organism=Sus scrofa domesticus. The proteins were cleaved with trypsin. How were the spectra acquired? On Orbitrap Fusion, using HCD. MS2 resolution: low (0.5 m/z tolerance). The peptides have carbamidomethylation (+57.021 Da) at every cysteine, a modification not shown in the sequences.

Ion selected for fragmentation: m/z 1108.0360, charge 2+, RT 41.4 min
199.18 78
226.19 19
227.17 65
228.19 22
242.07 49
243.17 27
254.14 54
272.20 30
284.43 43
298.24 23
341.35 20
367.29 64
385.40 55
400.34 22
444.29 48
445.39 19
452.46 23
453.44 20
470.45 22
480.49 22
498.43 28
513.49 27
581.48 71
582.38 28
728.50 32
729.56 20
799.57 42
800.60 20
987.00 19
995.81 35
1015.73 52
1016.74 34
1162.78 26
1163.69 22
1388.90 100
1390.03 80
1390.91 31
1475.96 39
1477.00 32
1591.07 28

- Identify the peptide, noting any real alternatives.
  1. IIGTLQNSPEFSEAFHCHK: 99%

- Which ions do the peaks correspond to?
  199.18 is a2 | 227.17 is b2 | 284.43 is y2 or b3 | 367.29 is b4-H2O | 385.40 is b4 | 444.29 is y3 | 445.39 is y3 iso1 | 470.45 is a5 | 480.49 is b5-H2O | 498.43 is b5 | 581.48 is y4 | 582.38 is y4 iso1 | 728.50 is y5 | 729.56 is y5 iso1 | 799.57 is y6 | 800.60 is y6 iso1 | 1015.73 is y8 | 1016.74 is y8 iso1 | 1162.78 is y9 | 1163.69 is y9 iso1 | 1388.90 is y11 | 1390.03 is y11 iso1 | 1475.96 is y12 | 1477.00 is y12 iso1

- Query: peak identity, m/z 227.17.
  The m/z 227.17 peak is b2, meaning the first 2 residues (II), charge 1+.

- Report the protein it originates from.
  Neprilysin (A0A8D2ADQ3), residues 719 to 737 (shared; other genes: 5).